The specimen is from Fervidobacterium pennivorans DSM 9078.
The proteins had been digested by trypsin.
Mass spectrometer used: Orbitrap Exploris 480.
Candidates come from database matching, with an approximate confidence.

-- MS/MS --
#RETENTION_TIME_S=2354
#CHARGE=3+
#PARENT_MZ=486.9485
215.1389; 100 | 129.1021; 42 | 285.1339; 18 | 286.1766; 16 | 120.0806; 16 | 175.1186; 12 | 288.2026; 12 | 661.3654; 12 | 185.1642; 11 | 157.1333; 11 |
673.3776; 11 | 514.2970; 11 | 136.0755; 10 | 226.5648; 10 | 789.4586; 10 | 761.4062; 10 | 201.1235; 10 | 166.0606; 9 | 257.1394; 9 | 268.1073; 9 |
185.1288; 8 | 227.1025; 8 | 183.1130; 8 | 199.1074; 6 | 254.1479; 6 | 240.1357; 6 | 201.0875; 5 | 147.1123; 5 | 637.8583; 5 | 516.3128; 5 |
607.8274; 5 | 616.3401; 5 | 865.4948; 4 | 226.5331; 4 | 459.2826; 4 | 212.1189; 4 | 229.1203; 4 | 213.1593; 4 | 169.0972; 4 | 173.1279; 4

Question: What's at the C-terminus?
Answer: Residue: arginine (R).

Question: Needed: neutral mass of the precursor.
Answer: By the relation M = (m/z − 1.00728) × 3, M is 1457.824 Da.

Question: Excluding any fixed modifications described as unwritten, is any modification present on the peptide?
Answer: Nope.

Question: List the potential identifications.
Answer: LAEVEKKFPELR
Confidence: very high

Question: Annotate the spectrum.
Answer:
imm. F 120.0806
a2 157.1333
y1 175.1186
b2 185.1288
a3 286.1766
y2 288.2026
y7^2 459.2826
y4 514.2970
y10^2 637.8583
y5 661.3654
y11^2 673.3776
y6 789.4586

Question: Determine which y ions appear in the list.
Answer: y1, y2, y4, y5, y6, y7, y10 and y11.